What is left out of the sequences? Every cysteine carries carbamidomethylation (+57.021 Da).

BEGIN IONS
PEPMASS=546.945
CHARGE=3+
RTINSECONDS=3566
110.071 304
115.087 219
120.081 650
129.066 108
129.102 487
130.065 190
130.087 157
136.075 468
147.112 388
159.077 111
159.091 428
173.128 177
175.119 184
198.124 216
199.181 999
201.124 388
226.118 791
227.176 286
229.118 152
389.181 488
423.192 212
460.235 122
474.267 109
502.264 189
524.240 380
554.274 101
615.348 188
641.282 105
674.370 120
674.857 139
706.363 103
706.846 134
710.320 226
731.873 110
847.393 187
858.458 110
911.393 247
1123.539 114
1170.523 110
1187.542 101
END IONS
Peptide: ILPQYLSNWTM(+15.99)EK
Chance of being right: 0.99
Could also be: -
Modifications: oxidation on M11; Formula: C75H115N17O22S; Monoisotopic mass: 1637.8123 Da; Cleavages seen: 8 of 12; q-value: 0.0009; Source protein: Apoptosis-inducing factor 1, mitochondrial (Aifm1, Q9Z0X1); Position in protein: 342-354; Precursor neutral mass: 1637.813 Da
Annotated peaks:
129.102,y1-H2O
130.087,y1-NH3
136.075,imm Y
147.112,y1
159.091,imm W
173.128,LS-CO internal
198.124,PQ-CO internal
199.181,a2
201.124,LS internal
226.118,PQ internal
227.176,b2
389.181,PQY internal
423.192,y3
502.264,LPQY internal
524.240,y4
615.348,b5
710.320,y5
847.393,y7-CH4SO
911.393,y7
1123.539,y9-CH4SO
1170.523,y9-NH3
1187.542,y9

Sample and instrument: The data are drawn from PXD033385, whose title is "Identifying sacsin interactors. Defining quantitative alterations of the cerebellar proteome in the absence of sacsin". Species in the dataset: Homo sapiens and Mus musculus. Sample details: strain: C57BL/6; material: cerebellum; genotype: Sacs knockout; extract: whole tissue lysate (8 M urea); method: Orbitrap Exploris 480. Peptides were produced with trypsin as the protease. The fragmentation method was HCD.